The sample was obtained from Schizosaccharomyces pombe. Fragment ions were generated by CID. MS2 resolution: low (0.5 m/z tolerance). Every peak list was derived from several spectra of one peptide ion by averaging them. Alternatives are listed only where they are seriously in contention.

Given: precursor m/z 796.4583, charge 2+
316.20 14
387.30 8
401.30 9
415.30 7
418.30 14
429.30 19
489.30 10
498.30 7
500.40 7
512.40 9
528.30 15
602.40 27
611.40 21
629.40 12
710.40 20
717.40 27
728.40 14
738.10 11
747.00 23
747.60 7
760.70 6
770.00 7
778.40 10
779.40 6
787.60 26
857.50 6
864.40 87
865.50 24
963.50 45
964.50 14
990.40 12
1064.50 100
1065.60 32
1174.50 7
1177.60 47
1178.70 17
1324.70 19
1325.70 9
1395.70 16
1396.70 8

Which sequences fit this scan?
VPAFLTVFDIAGLTK (very strong, 99%)

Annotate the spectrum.
387.30 is a4; 415.30 is b4; 418.30 is y4; 489.30 is y5; 500.40 is a5; 528.30 is b5; 602.40 is y6; 611.40 is b6-H2O; 629.40 is b6; 710.40 is b7-H2O; 717.40 is y7; 728.40 is b7; 738.10 is y14-H2O++; 747.00 is y14++; 787.60 is p-H2O++; 857.50 is b8-H2O; 864.40 is y8; 865.50 is y8 isotope; 963.50 is y9; 964.50 is y9 isotope; 990.40 is b9; 1064.50 is y10; 1065.60 is y10 isotope; 1174.50 is b11; 1177.60 is y11; 1178.70 is y11 isotope; 1324.70 is y12; 1325.70 is y12 isotope; 1395.70 is y13; 1396.70 is y13 isotope

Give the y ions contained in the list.
y4, y5, y6, y7, y8, y9, y10, y11, y12, y13 and y14.